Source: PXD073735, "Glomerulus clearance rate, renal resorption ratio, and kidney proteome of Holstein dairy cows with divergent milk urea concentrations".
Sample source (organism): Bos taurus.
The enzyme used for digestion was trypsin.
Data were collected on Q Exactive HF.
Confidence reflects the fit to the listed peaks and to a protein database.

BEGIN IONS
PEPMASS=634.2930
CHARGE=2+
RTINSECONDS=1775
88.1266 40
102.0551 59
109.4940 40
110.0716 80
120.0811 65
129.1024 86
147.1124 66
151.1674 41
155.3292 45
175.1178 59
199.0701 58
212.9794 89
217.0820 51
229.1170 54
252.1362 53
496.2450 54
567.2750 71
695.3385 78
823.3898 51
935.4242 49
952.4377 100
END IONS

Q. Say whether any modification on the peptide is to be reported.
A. Modifications to report: none.

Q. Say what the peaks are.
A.
147.1124,y(1)
496.2450,y(4)
567.2750,y(5)
695.3385,y(6)
823.3898,y(7)
952.4377,y(8)
217.0820,b(2)
129.1024,y(1)-H2O
935.4242,y(8)-NH3
199.0701,b(2)-H2O
102.0551,a(1)
229.1170,internal-VE
120.0811,F immonium

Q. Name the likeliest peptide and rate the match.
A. ESVEQQADSFK [high, 99%]